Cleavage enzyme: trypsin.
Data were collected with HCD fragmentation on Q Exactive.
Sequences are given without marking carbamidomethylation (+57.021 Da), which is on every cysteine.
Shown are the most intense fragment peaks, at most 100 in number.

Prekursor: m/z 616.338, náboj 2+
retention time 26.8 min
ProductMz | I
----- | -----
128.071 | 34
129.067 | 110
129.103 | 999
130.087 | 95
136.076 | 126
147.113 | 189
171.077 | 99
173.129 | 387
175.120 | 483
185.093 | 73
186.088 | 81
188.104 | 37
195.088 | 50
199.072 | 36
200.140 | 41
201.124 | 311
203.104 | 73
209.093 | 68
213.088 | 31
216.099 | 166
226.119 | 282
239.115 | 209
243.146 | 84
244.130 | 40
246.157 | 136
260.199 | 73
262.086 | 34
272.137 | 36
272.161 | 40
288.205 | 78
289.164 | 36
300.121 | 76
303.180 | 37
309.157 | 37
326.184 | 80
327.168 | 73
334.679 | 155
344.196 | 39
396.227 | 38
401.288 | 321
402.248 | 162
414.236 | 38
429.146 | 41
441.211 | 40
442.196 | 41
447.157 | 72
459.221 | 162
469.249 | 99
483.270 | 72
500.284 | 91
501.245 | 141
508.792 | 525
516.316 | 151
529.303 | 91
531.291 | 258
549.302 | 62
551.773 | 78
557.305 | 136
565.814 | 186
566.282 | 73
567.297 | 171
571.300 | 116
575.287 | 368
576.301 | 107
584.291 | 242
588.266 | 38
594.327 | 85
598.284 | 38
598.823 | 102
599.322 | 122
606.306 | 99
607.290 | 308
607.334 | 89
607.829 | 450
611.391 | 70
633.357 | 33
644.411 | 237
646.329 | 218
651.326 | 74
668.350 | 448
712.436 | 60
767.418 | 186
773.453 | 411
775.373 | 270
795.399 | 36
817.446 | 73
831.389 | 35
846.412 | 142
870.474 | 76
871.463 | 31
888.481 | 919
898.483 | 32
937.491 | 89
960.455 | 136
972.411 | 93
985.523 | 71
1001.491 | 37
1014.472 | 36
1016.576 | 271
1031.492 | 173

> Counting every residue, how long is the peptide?
10 residues.

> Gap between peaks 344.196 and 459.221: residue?
Gap of 115.025 observed, consistent with residue mass 115.027 for aspartate (D).

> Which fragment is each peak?
175.120 y1, 288.205 y2, 401.288 y3, 516.316 y4, 644.411 y5, 773.453 y6, 888.481 y7, 1016.576 y8, 508.792 y8(2+), 565.814 y9(2+), 216.099 b2, 344.196 b3, 459.221 b4, 588.266 b5, 831.389 b7, 870.474 y7-18, 871.463 y7-17, 500.284 y8-17(2+), 557.305 y9-17(2+), 199.072 b2-17, 326.184 b3-18, 327.168 b3-17, 441.211 b4-18, 442.196 b4-17, 188.104 a2, 607.334 prec-18(2+), 607.829 prec-17(2+)

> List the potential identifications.
TNKDEKDILR (99%)